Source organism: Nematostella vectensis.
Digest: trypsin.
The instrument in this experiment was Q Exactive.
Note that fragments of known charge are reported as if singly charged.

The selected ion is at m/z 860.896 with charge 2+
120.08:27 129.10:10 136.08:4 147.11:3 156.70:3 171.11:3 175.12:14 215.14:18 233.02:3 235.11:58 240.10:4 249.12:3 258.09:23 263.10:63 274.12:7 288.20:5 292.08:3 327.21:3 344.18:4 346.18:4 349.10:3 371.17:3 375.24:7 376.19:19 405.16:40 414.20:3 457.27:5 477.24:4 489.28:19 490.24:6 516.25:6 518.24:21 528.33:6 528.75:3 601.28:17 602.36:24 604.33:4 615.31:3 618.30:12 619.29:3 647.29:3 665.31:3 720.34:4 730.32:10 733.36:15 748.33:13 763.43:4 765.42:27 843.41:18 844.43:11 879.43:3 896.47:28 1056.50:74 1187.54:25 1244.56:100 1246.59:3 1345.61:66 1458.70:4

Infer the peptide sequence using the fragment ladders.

The precursor, m/z 860.896 with charge state 2+, has neutral mass 1719.777 Da.

y series | from C-terminus | start H2O + H+ (19.018):
y1 175.12: +156.10 = R
y2 288.20: +113.08 = L/I
y3 375.24: +87.04 = S
y4 489.28: +114.04 = N
y5 602.36: +113.08 = L/I
y6 765.42: +163.06 = Y
y7 896.47: +131.05 = M
y8 1056.50: +160.03 = C(+57.02)
y9 1187.54: +131.04 = M
y10 1244.56: +57.02 = G
y11 1345.61: +101.05 = T
y12 1458.70: +113.09 = L/I
From the final y ion to the full peptide (MH+): 262.08 = a gap that fits D + F, or M + M (order open)

With a proton (1.007) as the starting point, the b ladder from the N-terminus reads:
b2 263.10: +262.09 = a gap that fits D + F, or M + M (order open)
b3 376.19: +113.09 = L/I
b4 477.24: +101.05 = T

These singly charged ions give only part of the sequence: [262.09 Da]LTGMC[+57.0215]MYLNSLR. Mass does not tell L from I, so L stands for either.

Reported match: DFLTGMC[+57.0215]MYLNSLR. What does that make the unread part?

DF weighs 262.095, for the gap of 262.09.
Calculated mass 1719.778 Da; observed 1719.777 Da.

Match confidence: confident
Peak assignments:
imm F: 120.08
imm Y: 136.08
y(1): 175.12
int(LT): 215.14
a(2): 235.11
b(2): 263.10
y(2): 288.20
int(MC[+57.0215]): 292.08
y(3): 375.24
b(3): 376.19
b(4): 477.24
y(4): 489.28
b(5)-H2O: 516.25
y(8)^2+: 528.75
y(5): 602.36
b(6)-H2O: 647.29
y(6): 765.42
y(7)-NH3: 879.43
y(7): 896.47
y(8): 1056.50
y(9): 1187.54
y(10): 1244.56
y(11): 1345.61
y(12): 1458.70